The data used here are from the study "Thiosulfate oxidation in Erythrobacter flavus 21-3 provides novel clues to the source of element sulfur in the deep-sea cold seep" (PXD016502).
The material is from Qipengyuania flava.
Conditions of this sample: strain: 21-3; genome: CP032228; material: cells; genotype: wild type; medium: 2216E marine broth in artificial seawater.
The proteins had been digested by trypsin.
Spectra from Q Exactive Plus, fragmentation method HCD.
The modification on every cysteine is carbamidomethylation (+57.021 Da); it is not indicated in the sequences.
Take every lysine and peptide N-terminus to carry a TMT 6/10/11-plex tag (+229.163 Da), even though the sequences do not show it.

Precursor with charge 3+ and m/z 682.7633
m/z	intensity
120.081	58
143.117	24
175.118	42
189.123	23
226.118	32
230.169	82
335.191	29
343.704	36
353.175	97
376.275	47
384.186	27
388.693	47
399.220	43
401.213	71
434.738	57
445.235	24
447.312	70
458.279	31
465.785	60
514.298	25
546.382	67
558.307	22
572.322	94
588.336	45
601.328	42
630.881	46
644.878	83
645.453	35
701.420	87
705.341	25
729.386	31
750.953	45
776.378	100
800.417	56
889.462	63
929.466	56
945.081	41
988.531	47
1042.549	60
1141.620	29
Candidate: IDKDTSGLLVVAK
ID confidence: 0.99
Elemental formula: C84[13C]12H167N18[15N]3O26 | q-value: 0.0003 | Order taken from the database: I1-D2, K3-D4, T5-G7
Annotated peaks:
120.081	58	unknown
143.117	24	unknown
175.118	42	unknown
189.123	23	unknown
226.118	32	unknown
230.169	82	tag ion
335.191	29	unknown
343.704	36	unknown
353.175	97	unknown
376.275	47	y1
384.186	27	unknown
388.693	47	unknown
399.220	43	unknown
401.213	71	unknown
434.738	57	unknown
445.235	24	unknown
447.312	70	y2
458.279	31	b2
465.785	60	b4 2+
514.298	25	unknown
546.382	67	y3
558.307	22	unknown
572.322	94	unknown
588.336	45	b7 2+
601.328	42	unknown
630.881	46	unknown
644.878	83	b8 2+
645.453	35	y4
701.420	87	b9 2+
705.341	25	unknown
729.386	31	unknown
750.953	45	b10 2+
776.378	100	unknown
800.417	56	unknown
889.462	63	unknown
929.466	56	unknown
945.081	41	unknown
988.531	47	unknown
1042.549	60	unknown
1141.620	29	unknown